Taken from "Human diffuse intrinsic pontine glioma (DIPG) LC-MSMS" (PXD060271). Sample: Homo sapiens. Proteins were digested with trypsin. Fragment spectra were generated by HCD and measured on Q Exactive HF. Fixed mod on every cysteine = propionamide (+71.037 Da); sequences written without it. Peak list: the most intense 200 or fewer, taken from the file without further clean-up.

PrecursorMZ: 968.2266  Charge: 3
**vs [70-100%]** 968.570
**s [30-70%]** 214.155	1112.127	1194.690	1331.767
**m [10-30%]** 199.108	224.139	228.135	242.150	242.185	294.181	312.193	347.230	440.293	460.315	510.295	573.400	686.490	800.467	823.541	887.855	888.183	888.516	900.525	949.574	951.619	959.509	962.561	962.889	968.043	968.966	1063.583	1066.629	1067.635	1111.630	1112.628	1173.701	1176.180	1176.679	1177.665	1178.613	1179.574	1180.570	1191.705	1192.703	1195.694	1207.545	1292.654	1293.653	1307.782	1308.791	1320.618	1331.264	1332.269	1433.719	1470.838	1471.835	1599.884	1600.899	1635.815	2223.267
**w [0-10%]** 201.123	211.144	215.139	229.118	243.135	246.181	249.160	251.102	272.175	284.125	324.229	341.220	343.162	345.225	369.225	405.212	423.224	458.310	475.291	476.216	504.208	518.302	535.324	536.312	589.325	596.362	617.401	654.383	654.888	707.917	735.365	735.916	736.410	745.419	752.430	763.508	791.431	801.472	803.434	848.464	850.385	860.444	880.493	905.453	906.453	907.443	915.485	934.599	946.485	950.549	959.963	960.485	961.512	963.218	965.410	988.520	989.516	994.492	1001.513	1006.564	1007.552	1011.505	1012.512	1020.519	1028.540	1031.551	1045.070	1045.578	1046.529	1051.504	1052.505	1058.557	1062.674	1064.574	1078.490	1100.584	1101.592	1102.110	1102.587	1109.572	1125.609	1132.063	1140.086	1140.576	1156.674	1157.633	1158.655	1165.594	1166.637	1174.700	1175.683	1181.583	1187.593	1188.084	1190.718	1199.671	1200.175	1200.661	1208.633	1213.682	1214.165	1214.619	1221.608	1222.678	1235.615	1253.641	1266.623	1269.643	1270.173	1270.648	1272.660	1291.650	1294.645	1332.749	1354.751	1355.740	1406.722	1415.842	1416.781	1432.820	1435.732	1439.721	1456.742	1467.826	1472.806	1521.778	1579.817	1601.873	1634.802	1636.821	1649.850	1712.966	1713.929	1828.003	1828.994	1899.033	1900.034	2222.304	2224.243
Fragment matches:
mz,ion
199.108,int(PT)
201.123,int(TV)
211.144,int(LP)
214.155,a2
215.139,int(TL)
224.139,b2-H2O
229.118,int(DI)
242.150,b2
243.135,int(IE)
246.181,y2
294.181,int(LPT-H2O)
312.193,int(LPT)
324.229,int(PIL)
341.220,b6++
347.230,y3
405.212,int(YLQ)
423.224,b4-NH3
460.315,y4
510.295,int(PILAD)
535.324,b5-H2O
536.312,b5-NH3
573.400,y5
589.325,y10-NH3++
654.383,y11++
654.888,y11++ isotope
686.490,y6
707.917,b13-H2O++
735.916,y12++
791.431,y13-H2O++
823.541,y7
848.464,y14-NH3++
887.855,y23+++
888.183,y23+++ isotope
888.516,y23+++ 2nd isotope
951.619,y8
962.561,precursor-NH3+++
962.889,precursor-NH3+++ isotope
963.218,precursor-NH3+++ 2nd isotope
1006.564,y17++
1066.629,y9
1067.635,y9 isotope
1100.584,b19-NH3++
1111.630,y19++
1112.127,y19++ isotope
1112.628,y19++ 2nd isotope
1173.701,b11-NH3
1174.700,b11-NH3 isotope
1175.683,y20++
1176.180,y20++ isotope
1176.679,y20++ 2nd isotope
1177.665,y10-NH3
1190.718,b11
1194.690,y10
1195.694,y10 isotope
1213.682,b21-NH3++
1307.782,y11
1308.791,y11 isotope
1331.264,y23++
1331.767,y23++ isotope
1332.269,y23++ 2nd isotope
1415.842,b13-NH3
1470.838,y12
1471.835,y12 isotope
1599.884,y13
1600.899,y13 isotope
1712.966,y14
1828.003,y15
1828.994,y15 isotope
1899.033,y16
1900.034,y16 isotope
Candidate: QLPTLKPILADIEYLQDQHLLLTVK, probability 0.99
Calculated mass: 2901.6579 Da
Backbone bonds with an ion: 19 of 24
Precursor neutral mass: 2901.658 Da